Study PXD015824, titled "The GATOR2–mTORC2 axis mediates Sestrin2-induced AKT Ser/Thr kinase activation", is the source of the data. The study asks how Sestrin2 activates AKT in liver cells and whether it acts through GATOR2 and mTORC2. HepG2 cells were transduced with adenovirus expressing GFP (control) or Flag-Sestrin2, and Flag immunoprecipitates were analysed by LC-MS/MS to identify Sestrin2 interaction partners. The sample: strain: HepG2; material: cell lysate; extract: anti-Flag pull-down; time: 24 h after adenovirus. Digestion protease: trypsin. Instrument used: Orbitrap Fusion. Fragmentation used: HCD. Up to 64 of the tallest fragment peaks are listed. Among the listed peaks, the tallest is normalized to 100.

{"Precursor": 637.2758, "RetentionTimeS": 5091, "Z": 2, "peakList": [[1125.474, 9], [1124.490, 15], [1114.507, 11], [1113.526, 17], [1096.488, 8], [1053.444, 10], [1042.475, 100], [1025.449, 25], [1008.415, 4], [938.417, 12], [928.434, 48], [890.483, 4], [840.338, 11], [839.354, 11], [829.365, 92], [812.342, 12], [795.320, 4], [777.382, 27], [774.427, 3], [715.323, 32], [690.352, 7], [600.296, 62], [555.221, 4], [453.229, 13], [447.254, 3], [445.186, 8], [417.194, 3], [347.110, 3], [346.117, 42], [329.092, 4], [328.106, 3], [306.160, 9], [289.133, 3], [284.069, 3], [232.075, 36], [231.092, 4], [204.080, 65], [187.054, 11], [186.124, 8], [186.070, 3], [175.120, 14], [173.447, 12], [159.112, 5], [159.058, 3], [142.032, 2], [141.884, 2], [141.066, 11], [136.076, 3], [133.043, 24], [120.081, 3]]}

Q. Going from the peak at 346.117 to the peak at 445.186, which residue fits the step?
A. The gap amounts to 99.069; the matching residue is valine (V) at residue mass 99.068.

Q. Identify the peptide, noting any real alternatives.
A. C[+57.0215]ANVNDFFMR - almost certain, 99%

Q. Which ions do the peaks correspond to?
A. 175.12 is y1, 306.16 is y2, 453.23 is y3, 600.30 is y4, 715.32 is y5, 829.37 is y6, 928.43 is y7, 1042.48 is y8, 232.08 is b2, 346.12 is b3, 445.19 is b4, 289.13 is y2-NH3, 812.34 is y6-NH3, 1025.45 is y8-NH3, 1096.49 is y9-NH3, 328.11 is b3-H2O, 329.09 is b3-NH3, 133.04 is a1, 204.08 is a2, 417.19 is a4, 120.08 is F immonium

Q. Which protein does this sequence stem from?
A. Serine/threonine-protein kinase RIO1 (RIOK1, Q9BRS2), residues 361 to 370.

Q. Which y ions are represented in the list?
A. y1, y2, y3, y4, y5, y6, y7 and y8.

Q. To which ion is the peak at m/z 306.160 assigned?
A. Identity of m/z 306.160: y2 - the last 2 residues (MR), charge 1+.

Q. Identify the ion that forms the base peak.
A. mz=1042.475; ion=y8; description=the last 8 residues (NVNDFFMR), charge 1+